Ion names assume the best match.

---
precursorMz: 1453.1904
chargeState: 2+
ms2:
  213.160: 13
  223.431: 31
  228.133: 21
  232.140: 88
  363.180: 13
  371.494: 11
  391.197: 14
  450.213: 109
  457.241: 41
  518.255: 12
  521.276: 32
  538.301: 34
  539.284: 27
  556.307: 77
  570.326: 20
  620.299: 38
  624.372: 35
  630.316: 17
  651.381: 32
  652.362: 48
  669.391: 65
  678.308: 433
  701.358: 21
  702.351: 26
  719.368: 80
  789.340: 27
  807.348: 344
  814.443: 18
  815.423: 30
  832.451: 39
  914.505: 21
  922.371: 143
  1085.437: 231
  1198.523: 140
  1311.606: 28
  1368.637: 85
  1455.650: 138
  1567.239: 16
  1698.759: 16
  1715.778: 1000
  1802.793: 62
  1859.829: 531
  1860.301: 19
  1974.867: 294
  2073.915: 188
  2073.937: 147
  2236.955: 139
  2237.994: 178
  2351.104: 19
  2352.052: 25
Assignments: 232.140 [y2 +GR]; 363.180 [y3 +M]; 450.213 [y4 +S]; 678.308 [y6 +PM]; 807.348 [y7 +E]; 922.371 [y8 +D]; 1085.437 [y9 +Y]; 1198.523 [y10 +L]; 1311.606 [y11 +L]; 1368.637 [y12 +G]; 1455.650 [y13 +S]; 1715.778 [y15 +PY]; 1802.793 [y16 +S]; 1859.829 [y17 +G]; 1974.867 [y18 +D]; 2073.915 [y19 +V]; 2236.955 [y20 +Y]; 213.160 [b2 +IV]; 556.307 [b6]; 669.391 [b7 +L]; 832.451 [b8 +Y]; 789.340 [y7-H2O]; 1698.759 [y15-NH3]; 538.301 [b6-H2O]; 539.284 [b6-NH3]; 651.381 [b7-H2O]; 652.362 [b7-NH3]; 814.443 [b8-H2O]; 815.423 [b8-NH3]; 914.505 [b9-NH3]; 228.133 [internal NL]; 391.197 [internal NLY]
Candidates:
  IVAGTNLYVDGSPYSGLLYDEPMSMGR [0.99]
Monoisotopic mass: 2904.3674 Da
Precursor mass error: -0.4 ppm
Share of listed intensity explained: 85%
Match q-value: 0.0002
Protein: 5-formaminoimidazole-4-carboxamide-1-(Beta)-D-ribofuranosyl 5'-monophosphate ligase (purP1, A0A060HJF9)
Measured neutral mass: 2904.366 Da

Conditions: The sample was sourced from Nitrososphaera viennensis EN76. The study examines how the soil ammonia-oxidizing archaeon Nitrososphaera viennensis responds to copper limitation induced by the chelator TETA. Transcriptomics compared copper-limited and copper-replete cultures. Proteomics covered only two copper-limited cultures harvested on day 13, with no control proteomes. The proteins had been digested by trypsin. For these measurements the instrument was Q Exactive Plus. These are deconvoluted peaks, so an ion of higher charge, the precursor included, can appear at its 1+ m/z.